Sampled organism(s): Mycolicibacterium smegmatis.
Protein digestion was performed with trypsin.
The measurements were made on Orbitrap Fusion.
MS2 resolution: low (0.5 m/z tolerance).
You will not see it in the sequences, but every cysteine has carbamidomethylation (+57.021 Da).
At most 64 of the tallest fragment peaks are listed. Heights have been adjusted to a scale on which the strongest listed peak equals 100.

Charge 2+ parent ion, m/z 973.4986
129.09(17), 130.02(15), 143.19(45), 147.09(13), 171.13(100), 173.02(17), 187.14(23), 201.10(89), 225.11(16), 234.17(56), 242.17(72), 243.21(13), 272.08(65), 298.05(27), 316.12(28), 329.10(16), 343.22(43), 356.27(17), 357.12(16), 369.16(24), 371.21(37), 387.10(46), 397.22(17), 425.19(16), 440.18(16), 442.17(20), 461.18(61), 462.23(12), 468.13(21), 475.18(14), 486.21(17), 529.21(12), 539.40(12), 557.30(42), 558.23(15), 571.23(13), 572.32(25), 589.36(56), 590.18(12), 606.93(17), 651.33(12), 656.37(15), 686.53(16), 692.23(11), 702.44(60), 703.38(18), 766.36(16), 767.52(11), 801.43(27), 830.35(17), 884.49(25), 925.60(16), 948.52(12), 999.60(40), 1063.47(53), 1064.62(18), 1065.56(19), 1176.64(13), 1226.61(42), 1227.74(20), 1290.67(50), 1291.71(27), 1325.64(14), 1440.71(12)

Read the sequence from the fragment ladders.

The uncharged mass of the precursor at m/z 973.4986 (2+) is 1944.983 Da.

y-ion ladder, read starting at the C-terminus, from H2O plus a proton (19.018):
y1 147.09: +128.07 = K/Q
y2 234.17: +87.08 = S
y4 461.18: +227.01 = a gap consistent with A + R, or K/Q + V, or L/I + N
y5 589.36: +128.18 = K/Q
y6 702.44: +113.08 = L/I
y7 801.43: +98.99 = V
y8 948.52: +147.09 = a mass that would fit F, or M(+15.99)
y9 1063.47: +114.95 = D
y10 1176.64: +113.17 = L/I
y11 1290.67: +114.03 = N
Last y ion to MH+: 655.32 = residues not identified by this step

b ladder from the N-terminus, baseline proton = 1.007:
b2 171.13: +170.12 = a gap consistent with A + V, or G + L/I
b3 242.17: +71.04 = A
b4 371.21: +129.04 = E
b5 442.17: +70.96 = A
b6 557.30: +115.13 = D
b7 656.37: +99.07 = V

These singly charged ions give only part of the sequence: [gap 170.12]AEADVNLD[gap 147.09]VL(K/Q)[gap 227.01]S(K/Q). Leu and Ile weigh the same, so both are written L.

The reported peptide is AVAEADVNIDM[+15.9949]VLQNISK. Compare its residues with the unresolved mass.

AV weighs 170.106, for the gap of 170.12.
M[+15.9949] weighs 147.035, for the gap of 147.09.
NI weighs 227.127, for the gap of 227.01.
Whole peptide: calculated 1944.983 Da, measured 1944.983.

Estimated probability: 0.99
Ion assignments: 147.09 y1, 234.17 y2, 461.18 y4, 589.36 y5, 702.44 y6, 801.43 y7, 948.52 y8, 1063.47 y9, 1176.64 y10, 1290.67 y11, 171.13 b2, 242.17 b3, 371.21 b4, 442.17 b5, 557.30 b6, 656.37 b7, 129.09 y1-H2O, 572.32 y5-NH3, 686.53 y12-H2O²⁺, 539.40 b6-H2O, 1226.61 b12-H2O, 143.19 a2, 343.22 a4, 529.21 a6, 462.23 y4 13C, 558.23 b6 13C, 590.18 y5 13C, 703.38 y6 13C, 1064.62 y9 13C, 1227.74 b12-H2O 13C, 1291.71 y11 13C